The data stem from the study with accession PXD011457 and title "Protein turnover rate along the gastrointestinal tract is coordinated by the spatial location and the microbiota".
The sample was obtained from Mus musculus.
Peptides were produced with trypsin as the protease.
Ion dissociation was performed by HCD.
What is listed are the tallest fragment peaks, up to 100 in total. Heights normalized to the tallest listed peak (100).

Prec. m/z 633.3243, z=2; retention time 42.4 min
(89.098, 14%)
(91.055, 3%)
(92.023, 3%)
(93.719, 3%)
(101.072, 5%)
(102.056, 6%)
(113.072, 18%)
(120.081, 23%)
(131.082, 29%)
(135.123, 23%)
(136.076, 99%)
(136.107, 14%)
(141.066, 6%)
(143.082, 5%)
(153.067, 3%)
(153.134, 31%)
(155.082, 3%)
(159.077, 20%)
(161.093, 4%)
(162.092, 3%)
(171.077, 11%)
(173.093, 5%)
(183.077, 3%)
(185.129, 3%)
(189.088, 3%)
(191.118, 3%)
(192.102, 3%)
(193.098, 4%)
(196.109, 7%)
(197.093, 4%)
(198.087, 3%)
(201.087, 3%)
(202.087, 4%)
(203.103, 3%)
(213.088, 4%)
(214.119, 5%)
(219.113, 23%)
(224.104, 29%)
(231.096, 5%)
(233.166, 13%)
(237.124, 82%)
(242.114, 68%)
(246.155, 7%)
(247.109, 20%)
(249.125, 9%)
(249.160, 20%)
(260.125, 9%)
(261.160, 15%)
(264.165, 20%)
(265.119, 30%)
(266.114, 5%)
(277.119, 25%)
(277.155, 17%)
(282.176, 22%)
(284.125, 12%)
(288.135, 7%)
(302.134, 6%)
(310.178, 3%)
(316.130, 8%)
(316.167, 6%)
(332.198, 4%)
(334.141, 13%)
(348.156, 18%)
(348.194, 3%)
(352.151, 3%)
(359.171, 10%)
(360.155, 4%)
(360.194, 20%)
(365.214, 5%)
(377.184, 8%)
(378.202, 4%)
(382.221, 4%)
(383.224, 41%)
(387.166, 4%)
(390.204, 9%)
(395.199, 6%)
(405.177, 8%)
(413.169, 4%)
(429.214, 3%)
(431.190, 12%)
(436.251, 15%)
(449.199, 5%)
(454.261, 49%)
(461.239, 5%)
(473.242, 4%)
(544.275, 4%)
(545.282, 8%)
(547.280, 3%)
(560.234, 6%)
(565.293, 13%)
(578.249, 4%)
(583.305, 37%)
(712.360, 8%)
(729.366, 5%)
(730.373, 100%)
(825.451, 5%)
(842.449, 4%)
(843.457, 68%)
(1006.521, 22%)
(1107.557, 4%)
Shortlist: {"ASTYLFEATEK[Label:13C(6)]": "secure, 99%"}
Calculated monoisotopic mass: 1264.6283 Da | Precursor mass error: +4.6 ppm | Share of listed intensity explained: 80% | Bonds covered: 9 of 10 | Neutral mass: 1264.634 Da
Assigned peaks:
- 153.134: y1 +K[Label:13C(6)]
- 282.176: y2 +E
- 383.224: y3 +T
- 454.261: y4 +A
- 583.305: y5 +E
- 730.373: y6 +F
- 843.457: y7 +L
- 1006.521: y8 +Y
- 159.077: b2 +AS
- 260.125: b3 +T
- 135.123: y1-H2O
- 136.107: y1-NH3
- 264.165: y2-H2O
- 365.214: y3-H2O
- 436.251: y4-H2O
- 565.293: y5-H2O
- 712.360: y6-H2O
- 825.451: y7-H2O
- 545.282: y9-H2O^2
- 141.066: b2-H2O
- 242.114: b3-H2O
- 405.177: b4-H2O
- 131.082: a2
- 155.082: internal-AT-H2O
- 161.093: internal-ST-CO
- 171.077: internal-ST-H2O
- 173.093: internal-AT
- 183.077: internal-EA-H2O
- 189.088: internal-ST
- 201.087: internal-EA
- 203.103: internal-TE-CO
- 213.088: internal-TE-H2O
- 231.096: internal-TE
- 233.166: internal-LF-CO
- 237.124: internal-TY-CO
- 247.109: internal-TY-H2O
- 249.125: internal-FE-CO
- 249.160: internal-YL-CO
- 261.160: internal-LF
- 265.119: internal-TY
- 277.119: internal-FE
- 277.155: internal-YL
- 284.125: internal-EAT-H2O
- 302.134: internal-EAT
- 334.141: internal-STY-H2O
- 348.156: internal-FEA
- 352.151: internal-STY
- 360.194: internal-TYL-H2O
- 378.202: internal-TYL
- 390.204: internal-LFE
- 461.239: internal-LFEA
- 102.056: immonium E
- 120.081: immonium F
- 136.076: immonium Y